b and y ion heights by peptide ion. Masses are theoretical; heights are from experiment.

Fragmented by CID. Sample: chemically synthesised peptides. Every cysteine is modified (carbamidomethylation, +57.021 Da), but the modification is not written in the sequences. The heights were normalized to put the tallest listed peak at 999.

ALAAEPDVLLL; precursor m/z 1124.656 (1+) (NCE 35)
456.25 30 b5
668.33 50 b7
669.42 340 y6
767.39 280 b8
798.46 60 y7
869.50 40 y8
880.48 629 b9
940.53 50 y9
993.56 999 b10

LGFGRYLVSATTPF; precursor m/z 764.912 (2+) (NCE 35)
364.19 460 y3
465.23 190 y4
531.30 20 b5
536.27 20 y5
583.32 40 b11²⁺
606.32 40 y11²⁺
623.30 210 y6
633.85 20 b12²⁺
679.86 20 y12²⁺
682.37 30 b13²⁺
694.37 20 b6
708.37 10 y13²⁺
722.37 70 y7
807.45 110 b7
835.46 10 y8
906.52 569 b8
993.55 80 b9
1064.59 300 b10
1165.64 999 b11

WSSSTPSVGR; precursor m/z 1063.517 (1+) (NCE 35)
331.21 40 y3
361.15 20 b3
418.24 100 y4
515.29 999 y5
549.23 50 b5
616.34 440 y6
646.28 30 b6
703.37 340 y7
790.41 569 y8
832.38 90 b8
877.44 220 y9
889.41 80 b9

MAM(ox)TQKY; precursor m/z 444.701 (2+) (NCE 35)
182.08 372 y1
203.08 186 b2
270.14 46 y4²⁺
310.18 93 y2
343.66 93 y5²⁺
350.12 93 b3
354.16 209 b6²⁺
379.18 232 y6²⁺
438.23 999 y3
451.17 70 b4
539.28 372 y4
579.23 232 b5
686.32 325 y5
707.32 232 b6
757.35 186 y6

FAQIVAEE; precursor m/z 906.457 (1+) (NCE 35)
347.17 100 b3
348.14 10 y3
447.21 40 y4
460.26 130 b4
559.32 430 b5
560.29 60 y5
630.36 450 b6
688.35 90 y6
759.40 999 b7

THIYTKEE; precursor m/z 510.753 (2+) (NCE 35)
239.11 749 b2
277.10 30 y2
308.66 10 b5²⁺
352.20 549 b3
405.20 80 y3
437.23 240 b7²⁺
460.23 240 y7²⁺
506.25 20 y4
515.26 20 b4
616.31 50 b5
669.31 629 y5
744.40 110 b6
782.39 999 y6
873.45 40 b7

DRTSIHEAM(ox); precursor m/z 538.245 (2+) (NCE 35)
166.05 107 y1
237.09 143 y2
272.14 24 b2
355.68 238 b6²⁺
366.13 59 y3
420.20 833 b7²⁺
455.72 999 b8²⁺
460.22 36 b4
480.73 416 y8²⁺
503.19 250 y4
573.30 309 b5
616.28 24 y5
703.31 12 y6
710.36 511 b6
804.36 36 y7
839.40 285 b7
910.44 155 b8